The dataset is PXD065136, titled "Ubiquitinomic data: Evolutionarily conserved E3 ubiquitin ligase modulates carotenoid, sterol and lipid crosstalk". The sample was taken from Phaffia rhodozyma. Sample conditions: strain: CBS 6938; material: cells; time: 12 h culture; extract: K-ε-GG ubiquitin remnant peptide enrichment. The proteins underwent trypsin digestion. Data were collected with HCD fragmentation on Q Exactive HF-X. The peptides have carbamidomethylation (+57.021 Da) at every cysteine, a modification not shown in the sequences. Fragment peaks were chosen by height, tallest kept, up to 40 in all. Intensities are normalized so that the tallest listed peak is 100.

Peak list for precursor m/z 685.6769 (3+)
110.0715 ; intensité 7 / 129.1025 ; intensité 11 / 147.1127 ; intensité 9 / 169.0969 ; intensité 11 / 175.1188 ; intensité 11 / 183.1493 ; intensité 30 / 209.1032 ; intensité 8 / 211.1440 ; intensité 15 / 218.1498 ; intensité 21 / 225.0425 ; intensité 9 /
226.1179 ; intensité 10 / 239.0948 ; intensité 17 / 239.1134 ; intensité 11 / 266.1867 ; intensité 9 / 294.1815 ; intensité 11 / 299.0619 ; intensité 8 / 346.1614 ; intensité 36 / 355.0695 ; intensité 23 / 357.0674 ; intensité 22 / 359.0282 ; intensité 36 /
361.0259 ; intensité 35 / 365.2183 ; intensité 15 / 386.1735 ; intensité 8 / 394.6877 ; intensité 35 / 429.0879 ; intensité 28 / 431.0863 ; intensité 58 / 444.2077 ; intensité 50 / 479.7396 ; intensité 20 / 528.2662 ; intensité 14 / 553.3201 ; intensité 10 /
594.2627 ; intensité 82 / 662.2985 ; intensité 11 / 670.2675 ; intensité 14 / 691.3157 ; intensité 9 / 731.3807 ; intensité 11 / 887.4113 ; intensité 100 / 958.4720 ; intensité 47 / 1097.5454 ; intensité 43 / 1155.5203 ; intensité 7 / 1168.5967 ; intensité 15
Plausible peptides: {"THSGPNPPVAPLPQEAEDAK": 0.99}
Modified residues: none
Calculated monoisotopic mass: 2054.0069 Da
Mass error: +1.0 ppm
Matched intensity: 68%
Bond coverage: 10 of 19
Protein match: Thioredoxin h (A0A0F7SHP2)
Species: Phaffia rhodozyma
Precursor neutral mass: 2054.009 Da
Stretches of unproven order: T1-H2, S3-N6, V9-A10, P13-Q14, E15-D18
Annotated peaks: 147.1127 [y1], 218.1498 [y2], 662.2985 [y6], 887.4113 [y8], 444.2077 [y8++], 1097.5454 [y10], 731.3807 [y14++], 239.1134 [b2], 594.2627 [b6], 691.3157 [b7], 346.1614 [b7++], 394.6877 [b8++], 958.4720 [b10], 479.7396 [b10++], 528.2662 [b11++], 129.1025 [y1-H2O], 386.1735 [b8-NH3++], 169.0969 [AP internal], 183.1493 [PL-CO internal], 211.1440 [PL internal], 226.1179 [PQ internal], 294.1815 [PPV internal], 365.2183 [PPVA internal], 670.2675 [PQEAED internal], 110.0715 [H immonium]